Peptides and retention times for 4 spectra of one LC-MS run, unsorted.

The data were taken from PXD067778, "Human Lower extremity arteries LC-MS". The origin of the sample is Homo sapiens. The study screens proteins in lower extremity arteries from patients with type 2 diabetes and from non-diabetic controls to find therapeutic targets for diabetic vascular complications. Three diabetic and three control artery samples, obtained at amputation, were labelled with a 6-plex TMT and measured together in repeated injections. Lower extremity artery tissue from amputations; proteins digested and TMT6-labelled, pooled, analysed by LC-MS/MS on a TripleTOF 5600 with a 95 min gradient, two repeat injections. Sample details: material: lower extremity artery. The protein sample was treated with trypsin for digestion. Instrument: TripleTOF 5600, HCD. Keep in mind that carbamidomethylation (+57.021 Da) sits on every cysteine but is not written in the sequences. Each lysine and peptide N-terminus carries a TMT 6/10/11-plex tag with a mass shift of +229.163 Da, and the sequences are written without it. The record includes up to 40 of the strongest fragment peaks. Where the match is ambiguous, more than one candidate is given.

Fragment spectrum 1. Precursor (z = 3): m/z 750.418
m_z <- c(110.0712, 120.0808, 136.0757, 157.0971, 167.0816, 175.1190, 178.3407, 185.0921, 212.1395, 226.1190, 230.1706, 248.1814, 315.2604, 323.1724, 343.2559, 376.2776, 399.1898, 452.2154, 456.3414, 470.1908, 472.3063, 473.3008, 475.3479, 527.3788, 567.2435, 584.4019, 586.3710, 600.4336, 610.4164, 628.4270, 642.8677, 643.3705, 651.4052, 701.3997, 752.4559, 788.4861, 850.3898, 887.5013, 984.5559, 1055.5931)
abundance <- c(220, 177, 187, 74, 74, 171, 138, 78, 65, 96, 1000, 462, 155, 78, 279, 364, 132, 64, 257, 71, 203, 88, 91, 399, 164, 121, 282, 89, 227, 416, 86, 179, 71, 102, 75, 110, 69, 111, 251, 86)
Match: ILATPPQEDAPSVDIANIR (0.99)
Marked peaks:
| m/z | ion |
|---|---|
| 175.1190 | y1 |
| 586.3710 | y5 |
| 701.3997 | y6 |
| 887.5013 | y8 |
| 984.5559 | y9 |
| 1055.5931 | y10 |
| 343.2559 | b1 |
| 456.3414 | b2 |
| 527.3788 | b3 |
| 628.4270 | b4 |
| 610.4164 | b4-H2O |
| 315.2604 | a1 |
| 600.4336 | a4 |
| 323.1724 | int PPQ |
| 399.1898 | int PSVD |
| 452.2154 | int PPQE |
| 470.1908 | int PQED |
| 567.2435 | int PPQED |
| 230.1706 | tag ion |
Eluted at 71.4 min

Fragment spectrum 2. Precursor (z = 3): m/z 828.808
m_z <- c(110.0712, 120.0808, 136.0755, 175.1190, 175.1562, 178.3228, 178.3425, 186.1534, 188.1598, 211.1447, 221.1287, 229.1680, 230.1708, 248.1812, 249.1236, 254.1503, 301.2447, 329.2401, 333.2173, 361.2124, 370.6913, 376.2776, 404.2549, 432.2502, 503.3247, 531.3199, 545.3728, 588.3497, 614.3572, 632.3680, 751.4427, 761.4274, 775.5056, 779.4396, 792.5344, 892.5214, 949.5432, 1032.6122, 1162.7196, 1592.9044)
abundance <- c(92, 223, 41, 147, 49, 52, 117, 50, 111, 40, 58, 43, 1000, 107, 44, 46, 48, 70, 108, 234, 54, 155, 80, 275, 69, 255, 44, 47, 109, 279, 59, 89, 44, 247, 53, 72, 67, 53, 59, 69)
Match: MAVTFIGNSTAIQELFKR (0.99)
Marked peaks:
| m/z | ion |
|---|---|
| 175.1190 | y1 |
| 792.5344 | y4 |
| 1162.7196 | y7 |
| 1592.9044 | y12 |
| 361.2124 | b1 |
| 432.2502 | b2 |
| 531.3199 | b3 |
| 632.3680 | b4 |
| 779.4396 | b5 |
| 892.5214 | b6 |
| 949.5432 | b7 |
| 775.5056 | y4-NH3 |
| 1032.6122 | y6-NH3 |
| 614.3572 | b4-H2O |
| 761.4274 | b5-H2O |
| 333.2173 | a1 |
| 404.2549 | a2 |
| 503.3247 | a3 |
| 751.4427 | a5 |
| 221.1287 | int TF-CO |
| 249.1236 | int TF |
| 120.0808 | immonium F |
| 230.1708 | tag ion |
Eluted at 83.5 min

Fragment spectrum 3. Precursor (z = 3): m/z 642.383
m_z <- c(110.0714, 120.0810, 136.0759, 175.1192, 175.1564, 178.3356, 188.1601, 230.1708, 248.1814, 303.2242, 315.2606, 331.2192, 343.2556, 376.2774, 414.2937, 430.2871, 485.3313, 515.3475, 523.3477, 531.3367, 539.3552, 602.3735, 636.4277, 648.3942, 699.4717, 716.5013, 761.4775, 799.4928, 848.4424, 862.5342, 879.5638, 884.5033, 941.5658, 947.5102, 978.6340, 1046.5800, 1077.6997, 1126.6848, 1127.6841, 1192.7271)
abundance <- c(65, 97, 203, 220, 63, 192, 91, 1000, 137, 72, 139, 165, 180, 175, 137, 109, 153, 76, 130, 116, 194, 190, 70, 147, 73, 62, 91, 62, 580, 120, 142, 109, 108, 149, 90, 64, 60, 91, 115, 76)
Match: TVTAMDVVYALKR (0.99)
Marked peaks:
| m/z | ion |
|---|---|
| 175.1192 | y1 |
| 716.5013 | y4 |
| 879.5638 | y5 |
| 978.6340 | y6 |
| 1077.6997 | y7 |
| 539.3552 | y7²⁺ |
| 1192.7271 | y8 |
| 331.2192 | b1 |
| 430.2871 | b2 |
| 531.3367 | b3 |
| 602.3735 | b4 |
| 848.4424 | b6 |
| 947.5102 | b7 |
| 1046.5800 | b8 |
| 515.3475 | y2-NH3 |
| 699.4717 | y4-NH3 |
| 862.5342 | y5-NH3 |
| 303.2242 | a1 |
| 136.0759 | immonium Y |
| 230.1708 | tag ion |
Probably mixed in: IAAYLFK/2 at m/z 642.41, with y1 376.2774, b2 414.2937, b3 485.3313, y2 523.3477, y3 636.4277, b4 648.3942, b5 761.4775, y4 799.4928, y6 941.5658
Eluted at 73.9 min

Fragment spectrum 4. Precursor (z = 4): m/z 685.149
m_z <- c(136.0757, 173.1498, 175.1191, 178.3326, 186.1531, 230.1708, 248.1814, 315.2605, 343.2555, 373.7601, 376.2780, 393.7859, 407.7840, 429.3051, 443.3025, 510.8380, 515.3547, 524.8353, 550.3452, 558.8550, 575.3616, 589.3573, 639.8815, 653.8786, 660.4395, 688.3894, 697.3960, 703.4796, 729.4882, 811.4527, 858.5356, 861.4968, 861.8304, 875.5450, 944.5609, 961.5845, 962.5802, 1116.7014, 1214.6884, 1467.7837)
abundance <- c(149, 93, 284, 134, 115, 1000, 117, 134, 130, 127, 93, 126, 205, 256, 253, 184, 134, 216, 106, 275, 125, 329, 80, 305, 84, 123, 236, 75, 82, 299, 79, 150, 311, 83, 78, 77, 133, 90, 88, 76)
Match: IKNAYEESLDQLETLKR (0.99)
Marked peaks:
| m/z | ion |
|---|---|
| 175.1191 | y1 |
| 373.7601 | y4²⁺ |
| 1116.7014 | y7 |
| 558.8550 | y7²⁺ |
| 343.2555 | b1 |
| 407.7840 | b3²⁺ |
| 443.3025 | b4²⁺ |
| 524.8353 | b5²⁺ |
| 589.3573 | b6²⁺ |
| 653.8786 | b7²⁺ |
| 697.3960 | b8²⁺ |
| 811.4527 | b10²⁺ |
| 515.3547 | y2-NH3 |
| 729.4882 | y4-NH3 |
| 858.5356 | y5-NH3 |
| 550.3452 | y7-NH3²⁺ |
| 688.3894 | b8-H2O²⁺ |
| 315.2605 | a1 |
| 136.0757 | immonium Y |
| 230.1708 | tag ion |
Eluted at 70.3 min